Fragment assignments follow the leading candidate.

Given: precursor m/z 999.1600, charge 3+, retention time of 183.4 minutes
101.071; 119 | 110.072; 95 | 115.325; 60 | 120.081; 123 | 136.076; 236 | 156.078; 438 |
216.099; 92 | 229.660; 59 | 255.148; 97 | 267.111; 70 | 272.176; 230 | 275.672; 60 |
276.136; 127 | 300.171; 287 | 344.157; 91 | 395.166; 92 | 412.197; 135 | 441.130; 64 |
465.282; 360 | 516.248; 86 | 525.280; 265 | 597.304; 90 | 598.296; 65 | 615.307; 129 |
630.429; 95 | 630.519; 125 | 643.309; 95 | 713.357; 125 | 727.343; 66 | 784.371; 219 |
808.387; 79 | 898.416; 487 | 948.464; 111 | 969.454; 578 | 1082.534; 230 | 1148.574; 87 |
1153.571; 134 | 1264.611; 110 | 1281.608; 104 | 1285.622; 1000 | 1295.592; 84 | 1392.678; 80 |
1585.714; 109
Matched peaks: 969.454: y8, 898.416: y7, 156.078: y1, 525.280: y4, 136.076: immonium Y, 1082.534: y9, 784.371: y6, 412.197: y3, 1153.571: y10, 615.307: b7, 276.136: internal-FQ, 120.081: immonium F, 101.071: immonium Q, 1264.611: y11-NH3, 110.072: immonium H, 216.099: b2, 395.166: y3-NH3, 344.157: b4, 597.304: b7-H2O, 516.248: b6, 1392.678: y12-NH3, 267.111: y2-NH3
Putative peptide: TNGATAVFNTGIFQYQQALANMQLQQH isolated at M+1
Assignment confidence: likely
Not ruled out: TNGATAVFN(+0.98)TGIFQYQQALANMQLQQH (unlikely)
Protein match: Muscleblind-like protein 1 (MBNL1, Q9NR56)

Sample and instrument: Sample from Homo sapiens. Experimental condition: material: formalin-fixed paraffin-embedded tumor tissue; clinical group: diffuse large B-cell lymphoma; mixed: patient tumor and super-SILAC cell line standard; extract: tryptic peptides, strong anion exchange fractionation. Fragmentation used: HCD.